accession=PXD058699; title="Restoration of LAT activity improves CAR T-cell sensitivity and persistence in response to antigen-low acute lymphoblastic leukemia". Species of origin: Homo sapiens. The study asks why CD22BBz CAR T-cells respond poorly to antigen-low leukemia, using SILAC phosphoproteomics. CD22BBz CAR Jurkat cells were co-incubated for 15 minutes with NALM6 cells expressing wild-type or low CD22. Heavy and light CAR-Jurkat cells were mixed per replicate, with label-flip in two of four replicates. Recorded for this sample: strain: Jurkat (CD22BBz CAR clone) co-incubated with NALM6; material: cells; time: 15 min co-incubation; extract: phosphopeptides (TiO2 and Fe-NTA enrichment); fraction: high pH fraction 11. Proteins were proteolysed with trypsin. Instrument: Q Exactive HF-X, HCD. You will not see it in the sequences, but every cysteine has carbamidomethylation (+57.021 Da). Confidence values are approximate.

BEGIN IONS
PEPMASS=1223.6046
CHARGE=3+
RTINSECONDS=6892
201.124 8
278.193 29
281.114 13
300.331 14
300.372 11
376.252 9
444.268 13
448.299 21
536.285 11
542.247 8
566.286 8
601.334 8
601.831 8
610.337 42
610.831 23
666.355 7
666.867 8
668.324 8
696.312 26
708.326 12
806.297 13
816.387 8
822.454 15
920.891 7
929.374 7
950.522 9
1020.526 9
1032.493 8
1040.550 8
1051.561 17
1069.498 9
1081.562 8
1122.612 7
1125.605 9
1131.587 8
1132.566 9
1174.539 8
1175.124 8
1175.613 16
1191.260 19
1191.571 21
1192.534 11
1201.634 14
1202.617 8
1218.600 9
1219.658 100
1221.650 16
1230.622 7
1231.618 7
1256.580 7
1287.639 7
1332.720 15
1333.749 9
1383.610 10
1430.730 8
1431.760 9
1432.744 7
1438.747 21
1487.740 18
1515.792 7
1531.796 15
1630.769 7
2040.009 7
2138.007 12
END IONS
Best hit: VDALHCPPAAVVTVTPSPEGVFSSLQAK(+4)PS(ph)PS(ph)PR(+6) (confidence 0.90)
Modifications: a SILAC label on K28, phosphorylation on S30, phosphorylation on S32 and a heavy SILAC label on R34
Monoisotopic mass: 3667.7756 Da
Mass error: +4.5 ppm
Explained intensity: 27%
From protein: Ankyrin repeat domain-containing protein 11 (ANKRD11, Q6UB99)
Position in protein: 1862-1895
Measured neutral mass: 3667.792 Da
Peak assignments:
278.193: y_2
444.268: y_4-H3PO4
536.285: b_5
542.247: y_4
566.286: b_11++
666.355: b_13++
668.324: a_6
696.312: b_6
708.326: y_6-H3PO4
806.297: y_6
1020.526: y_19-H3PO4++
1032.493: b_10
1040.550: b_21-H2O++
1069.498: y_19++
1230.622: b_12
1231.618: b_12 isotope
1430.730: b_14
1531.796: b_15
2040.009: y_19-H3PO4
2138.007: y_19